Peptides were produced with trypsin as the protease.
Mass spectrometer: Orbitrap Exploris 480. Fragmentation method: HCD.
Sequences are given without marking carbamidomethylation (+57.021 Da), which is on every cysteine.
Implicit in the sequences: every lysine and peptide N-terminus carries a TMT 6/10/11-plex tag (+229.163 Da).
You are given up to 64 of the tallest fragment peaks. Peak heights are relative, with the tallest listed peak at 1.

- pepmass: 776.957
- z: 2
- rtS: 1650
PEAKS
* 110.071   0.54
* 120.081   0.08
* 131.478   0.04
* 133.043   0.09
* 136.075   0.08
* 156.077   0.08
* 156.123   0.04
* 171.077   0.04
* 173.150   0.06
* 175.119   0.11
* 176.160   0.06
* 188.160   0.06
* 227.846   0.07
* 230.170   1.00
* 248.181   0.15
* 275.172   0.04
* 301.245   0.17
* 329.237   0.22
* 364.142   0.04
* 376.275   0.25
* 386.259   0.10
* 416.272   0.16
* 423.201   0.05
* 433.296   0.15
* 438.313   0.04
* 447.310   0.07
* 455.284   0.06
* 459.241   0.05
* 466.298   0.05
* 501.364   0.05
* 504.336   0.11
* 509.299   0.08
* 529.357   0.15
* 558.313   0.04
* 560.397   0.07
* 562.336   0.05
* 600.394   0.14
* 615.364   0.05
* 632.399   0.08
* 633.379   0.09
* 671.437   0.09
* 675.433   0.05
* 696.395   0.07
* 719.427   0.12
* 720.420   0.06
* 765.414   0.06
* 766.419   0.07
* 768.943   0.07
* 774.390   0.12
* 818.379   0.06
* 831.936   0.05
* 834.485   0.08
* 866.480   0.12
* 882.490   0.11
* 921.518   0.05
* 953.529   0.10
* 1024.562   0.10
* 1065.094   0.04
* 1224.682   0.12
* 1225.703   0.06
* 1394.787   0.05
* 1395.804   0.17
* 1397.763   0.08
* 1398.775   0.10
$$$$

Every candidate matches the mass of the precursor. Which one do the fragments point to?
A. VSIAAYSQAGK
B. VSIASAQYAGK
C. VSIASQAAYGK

A (VSIAAYSQAGK).

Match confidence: very high, 99%
Annotation: imm Y at 136.075; cleaved tag at 230.170; a1 at 301.245; b1 at 329.237; y1 at 376.275; b2 at 416.272; y2 at 433.296; a3 at 501.364; y3 at 504.336; b3 at 529.357; b4 at 600.394; y4-NH3 at 615.364; y4 at 632.399; b5 at 671.437; y5 at 719.427; b6 at 834.485; y6 at 882.490; b7 at 921.518; y7 at 953.529; y8 at 1024.562; y10 at 1224.682